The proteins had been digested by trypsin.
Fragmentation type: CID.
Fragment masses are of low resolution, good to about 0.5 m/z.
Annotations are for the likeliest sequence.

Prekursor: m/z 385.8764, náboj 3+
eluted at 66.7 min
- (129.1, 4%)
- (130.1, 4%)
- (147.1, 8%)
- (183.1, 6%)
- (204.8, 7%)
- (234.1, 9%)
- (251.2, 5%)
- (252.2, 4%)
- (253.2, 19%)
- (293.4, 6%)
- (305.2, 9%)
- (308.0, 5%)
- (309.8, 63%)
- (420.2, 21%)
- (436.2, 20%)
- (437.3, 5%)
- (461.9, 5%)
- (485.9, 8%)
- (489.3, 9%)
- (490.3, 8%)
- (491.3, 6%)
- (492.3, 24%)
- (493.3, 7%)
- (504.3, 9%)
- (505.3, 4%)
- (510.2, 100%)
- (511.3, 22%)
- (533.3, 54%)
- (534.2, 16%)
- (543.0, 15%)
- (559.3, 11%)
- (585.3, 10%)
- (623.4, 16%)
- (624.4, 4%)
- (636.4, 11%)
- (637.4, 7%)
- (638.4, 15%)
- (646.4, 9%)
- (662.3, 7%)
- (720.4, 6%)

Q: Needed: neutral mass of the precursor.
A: Multiplying (m/z − 1.00728) by 3 gives a neutral mass of 1154.607 Da.

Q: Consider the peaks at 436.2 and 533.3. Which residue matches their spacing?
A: Between the peaks lies a gap of 97.1, matching proline (P), for which the residue mass is 97.1.

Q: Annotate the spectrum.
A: y1-18 (129.1), y1-17 (130.1), y1 (147.1), y2 (234.1), b3-18 (305.2), b4 (436.2), b4 iso1 (437.3), b8(2+) (461.9), y8(2+) (485.9), y4-18 (492.3), y4 (510.2), y4 iso1 (511.3), b5 (533.3), b5 iso1 (534.2), y9(2+) (543.0), y5 (623.4), y5 iso1 (624.4), b6 (646.4), y6 (720.4)

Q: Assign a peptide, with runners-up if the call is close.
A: ANHIPLEFSK - 0.99

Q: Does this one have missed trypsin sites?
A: There are none.

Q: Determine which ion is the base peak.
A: Peak m/z 510.2 -> y4: the last 4 residues (EFSK), charge 1+.

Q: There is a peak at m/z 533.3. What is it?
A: m/z 533.3 corresponds to b5, i.e. the first 5 residues (ANHIP), charge 1+.